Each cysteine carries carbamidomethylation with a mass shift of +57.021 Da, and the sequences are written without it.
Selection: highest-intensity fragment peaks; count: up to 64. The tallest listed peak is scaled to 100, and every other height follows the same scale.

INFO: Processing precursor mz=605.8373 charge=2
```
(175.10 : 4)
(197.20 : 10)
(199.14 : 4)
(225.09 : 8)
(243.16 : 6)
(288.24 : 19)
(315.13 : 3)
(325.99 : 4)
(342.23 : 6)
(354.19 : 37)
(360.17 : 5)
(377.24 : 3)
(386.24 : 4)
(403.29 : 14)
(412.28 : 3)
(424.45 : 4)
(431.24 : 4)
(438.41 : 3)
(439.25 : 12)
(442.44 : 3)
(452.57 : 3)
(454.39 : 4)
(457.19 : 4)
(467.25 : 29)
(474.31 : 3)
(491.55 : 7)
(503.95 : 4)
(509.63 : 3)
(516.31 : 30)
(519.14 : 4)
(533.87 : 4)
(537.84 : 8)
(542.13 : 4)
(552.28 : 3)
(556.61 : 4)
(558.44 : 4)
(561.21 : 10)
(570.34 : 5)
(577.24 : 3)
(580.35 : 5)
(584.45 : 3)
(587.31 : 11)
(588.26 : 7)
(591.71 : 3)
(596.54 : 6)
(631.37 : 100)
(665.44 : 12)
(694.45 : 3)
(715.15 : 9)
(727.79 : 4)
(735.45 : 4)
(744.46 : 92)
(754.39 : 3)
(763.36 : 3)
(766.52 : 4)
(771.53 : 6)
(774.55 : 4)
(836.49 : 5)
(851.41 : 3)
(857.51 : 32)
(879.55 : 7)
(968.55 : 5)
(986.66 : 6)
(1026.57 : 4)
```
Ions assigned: 175.10: y1 +R | 288.24: y2 +L | 403.29: y3 +D | 516.31: y4 +I | 631.37: y5 +D | 744.46: y6 +L | 857.51: y7 +L | 986.66: y8 +E | 225.09: b2 +[-17.0265]-QI | 354.19: b3 +E | 467.25: b4 +L | 580.35: b5 +L | 386.24: y3-NH3 | 968.55: y8-H2O | 197.20: a2 | 439.25: a4
Potential peptides:
1. [-17.0265]-QIELLDIDLR	high
PTMs: cyclisation to pyroglutamate on the N-terminus
Monoisotopic mass: 1209.6605 Da
Error: -0.4 ppm
Explained intensity: 64%
Observed mass: 1209.660 Da
Residues the ladder does not order: Q1-I2

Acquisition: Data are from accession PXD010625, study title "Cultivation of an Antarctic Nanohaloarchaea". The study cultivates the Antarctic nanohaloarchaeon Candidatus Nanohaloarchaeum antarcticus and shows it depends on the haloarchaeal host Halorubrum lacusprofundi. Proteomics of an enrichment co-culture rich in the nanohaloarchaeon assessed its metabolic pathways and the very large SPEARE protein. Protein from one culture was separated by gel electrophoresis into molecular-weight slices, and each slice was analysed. Conditions of this sample: run type: fraction series; organism: Candidatus Nanohaloarchaeum antarcticus with Halorubrum lacusprofundi (enrichment co-culture); material: cells (whole cell protein extract); extract: SDS-PAGE gel slice, in-gel trypsin digest; fraction: gel slice 52-95 kDa. The protease used was trypsin. The data come from Orbitrap Fusion Lumos. Low-resolution MS/MS; allow 0.5 m/z on fragment masses.